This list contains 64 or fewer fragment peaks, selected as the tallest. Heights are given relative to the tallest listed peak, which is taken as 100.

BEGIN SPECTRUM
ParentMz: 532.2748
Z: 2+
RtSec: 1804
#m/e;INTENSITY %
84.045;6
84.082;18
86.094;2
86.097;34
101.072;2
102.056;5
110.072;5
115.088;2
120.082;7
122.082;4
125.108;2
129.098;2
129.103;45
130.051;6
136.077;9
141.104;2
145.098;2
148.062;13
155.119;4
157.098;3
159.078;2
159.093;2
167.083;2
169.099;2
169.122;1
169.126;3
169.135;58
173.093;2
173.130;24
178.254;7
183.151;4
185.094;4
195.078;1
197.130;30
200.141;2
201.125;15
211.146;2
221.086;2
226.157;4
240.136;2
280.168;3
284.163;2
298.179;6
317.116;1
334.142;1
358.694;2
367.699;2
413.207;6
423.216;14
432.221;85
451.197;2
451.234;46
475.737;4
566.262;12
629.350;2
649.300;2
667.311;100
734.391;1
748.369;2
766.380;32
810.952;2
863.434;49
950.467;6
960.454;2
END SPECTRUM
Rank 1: LSPVTDFRE
Confidence in the match: 99%
Not ruled out: -
Share of listed intensity explained: 79%
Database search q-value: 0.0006
Residues whose order the peaks leave open: F7-R8
Peak assignments: {"84.045": "imm. E-H2O", "86.097": "imm. L/I", "102.056": "imm. E", "120.082": "imm. F", "130.051": "y1-H2O", "148.062": "y1", "157.098": "int SP-CO", "167.083": "int SP-H2O", "169.135": "int PV-CO", "173.130": "a2", "185.094": "int SP", "197.130": "int PV", "201.125": "b2", "280.168": "b3-H2O", "284.163": "int SPV", "298.179": "b3", "413.207": "int PVTD", "423.216": "y7-H2O++", "432.221": "y7++", "451.234": "y3", "475.737": "y8++", "566.262": "y4", "649.300": "y5-H2O", "667.311": "y5", "748.369": "y6-H2O", "766.380": "y6", "863.434": "y7", "950.467": "y8"}

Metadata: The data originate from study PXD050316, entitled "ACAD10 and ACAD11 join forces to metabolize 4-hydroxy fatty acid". Taxon: Homo sapiens. The sample: material: cell lysate affinity pull-down; extract: anti-HA pull-down. Enzyme used for proteolysis: Glu-C. Spectra were acquired by HCD fragmentation; the instrument was Orbitrap Fusion Lumos.